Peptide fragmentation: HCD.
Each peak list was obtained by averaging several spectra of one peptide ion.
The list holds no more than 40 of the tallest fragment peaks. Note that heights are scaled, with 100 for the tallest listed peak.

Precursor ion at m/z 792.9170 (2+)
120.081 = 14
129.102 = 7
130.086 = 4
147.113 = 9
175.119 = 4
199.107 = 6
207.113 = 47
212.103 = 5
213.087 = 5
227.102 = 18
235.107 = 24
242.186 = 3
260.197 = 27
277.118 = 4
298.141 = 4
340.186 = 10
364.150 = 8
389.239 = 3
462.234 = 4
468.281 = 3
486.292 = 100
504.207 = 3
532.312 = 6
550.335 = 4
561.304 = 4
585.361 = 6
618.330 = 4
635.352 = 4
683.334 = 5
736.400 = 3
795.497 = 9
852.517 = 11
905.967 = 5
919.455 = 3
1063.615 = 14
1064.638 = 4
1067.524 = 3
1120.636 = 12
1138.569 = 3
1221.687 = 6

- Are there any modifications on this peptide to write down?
  Negative.

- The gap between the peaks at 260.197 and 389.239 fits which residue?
  Taking the difference yields 129.042, in agreement with glutamate (E), residue mass 129.043.

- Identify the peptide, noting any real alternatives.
  SFETGPNGPLVPELK
Conf.: secure, 99%

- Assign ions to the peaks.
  {"120.081": "immonium F", "129.102": "y(1)-H2O", "130.086": "y(1)-NH3", "147.113": "y(1)", "199.107": "int(PE-CO)", "207.113": "a(2)", "212.103": "int(PN)", "227.102": "int(PE)", "235.107": "b(2)", "242.186": "y(2)-H2O", "260.197": "y(2)", "277.118": "int(FE)", "340.186": "int(PEL)", "364.150": "b(3)", "389.239": "y(3)", "468.281": "y(4)-H2O", "486.292": "y(4)", "504.207": "b(5)-H2O", "532.312": "y(10)²⁺", "585.361": "y(5)", "795.497": "y(7)", "852.517": "y(8)", "1063.615": "y(10)", "1120.636": "y(11)", "1221.687": "y(12)"}

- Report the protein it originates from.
  Probable hydrolase YcaC (ycaC, P21367), residues 59 to 73.